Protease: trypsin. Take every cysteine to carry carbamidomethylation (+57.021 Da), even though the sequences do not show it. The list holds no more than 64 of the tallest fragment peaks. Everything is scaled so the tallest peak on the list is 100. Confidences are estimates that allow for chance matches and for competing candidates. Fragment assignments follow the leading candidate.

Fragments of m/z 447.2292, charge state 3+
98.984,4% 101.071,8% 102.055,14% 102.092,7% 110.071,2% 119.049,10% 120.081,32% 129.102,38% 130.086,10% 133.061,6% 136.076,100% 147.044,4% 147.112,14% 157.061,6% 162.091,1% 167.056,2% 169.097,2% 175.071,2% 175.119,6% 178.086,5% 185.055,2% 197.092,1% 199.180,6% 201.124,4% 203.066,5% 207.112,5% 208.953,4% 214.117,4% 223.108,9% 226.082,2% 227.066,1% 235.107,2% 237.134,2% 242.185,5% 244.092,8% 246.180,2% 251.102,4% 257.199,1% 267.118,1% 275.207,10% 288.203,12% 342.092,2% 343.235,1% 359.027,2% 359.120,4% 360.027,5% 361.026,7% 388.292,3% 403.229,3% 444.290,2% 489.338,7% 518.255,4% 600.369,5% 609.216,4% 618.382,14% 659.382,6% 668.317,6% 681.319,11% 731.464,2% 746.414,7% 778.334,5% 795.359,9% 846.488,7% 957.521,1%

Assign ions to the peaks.
101.071 is immonium Q; 102.055 is immonium E; 129.102 is y1-H2O; 130.086 is y1-NH3; 136.076 is immonium Y; 147.112 is y1; 223.108 is a2; 251.102 is b2; 257.199 is y2-H2O; 275.207 is y2; 343.235 is internal TLK; 359.120 is internal DQD; 388.292 is y3; 489.338 is y4; 600.369 is y5-H2O; 609.216 is b5; 618.382 is y5; 731.464 is y6; 846.488 is y7; 957.521 is y8-NH3

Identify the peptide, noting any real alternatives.
YSDQDIETLKK (confidence 99%)
Looks chimeric with: VNYDDLR/2 at m/z 447.72, with 175.119 is y1; 214.117 is b2; 288.203 is y2; 403.229 is y3; 518.255 is y4; 681.319 is y5; 795.359 is y6